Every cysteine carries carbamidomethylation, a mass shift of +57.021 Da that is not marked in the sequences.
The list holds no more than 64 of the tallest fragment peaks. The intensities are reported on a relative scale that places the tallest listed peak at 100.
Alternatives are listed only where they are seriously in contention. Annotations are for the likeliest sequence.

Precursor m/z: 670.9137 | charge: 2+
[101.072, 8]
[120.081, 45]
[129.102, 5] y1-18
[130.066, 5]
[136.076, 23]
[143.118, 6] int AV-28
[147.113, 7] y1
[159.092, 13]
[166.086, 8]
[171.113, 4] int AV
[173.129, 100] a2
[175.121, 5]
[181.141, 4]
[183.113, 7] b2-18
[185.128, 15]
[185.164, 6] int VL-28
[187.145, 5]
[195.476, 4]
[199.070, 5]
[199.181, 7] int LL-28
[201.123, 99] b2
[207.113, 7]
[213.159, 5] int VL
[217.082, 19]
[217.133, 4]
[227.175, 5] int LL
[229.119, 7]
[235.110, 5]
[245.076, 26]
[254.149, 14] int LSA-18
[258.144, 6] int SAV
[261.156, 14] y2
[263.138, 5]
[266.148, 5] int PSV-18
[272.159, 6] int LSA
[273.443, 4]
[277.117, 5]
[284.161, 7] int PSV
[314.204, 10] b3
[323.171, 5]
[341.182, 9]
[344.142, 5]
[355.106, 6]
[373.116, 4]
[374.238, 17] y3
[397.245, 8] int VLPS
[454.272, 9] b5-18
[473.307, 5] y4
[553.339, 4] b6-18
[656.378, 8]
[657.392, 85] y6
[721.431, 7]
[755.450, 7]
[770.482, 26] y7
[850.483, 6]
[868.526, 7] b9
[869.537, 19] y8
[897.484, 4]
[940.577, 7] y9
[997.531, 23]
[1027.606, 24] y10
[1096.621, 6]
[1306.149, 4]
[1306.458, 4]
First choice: SLLSAVLPSVLNK - confident
PTMs: none
Molecular formula: C61H109N15O18
Calculated monoisotopic mass: 1339.8075 Da
Error: +4.0 ppm
Share of listed intensity explained: 62%
Organism: Homo sapiens
Neutral mass: 1339.813 Da
Stretches of unproven order: S1-L2, P8-S9

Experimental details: Organism of origin: Homo sapiens. Sample conditions: material: cultured cells; fraction: HILIC fraction 6. Fragmentation type: HCD.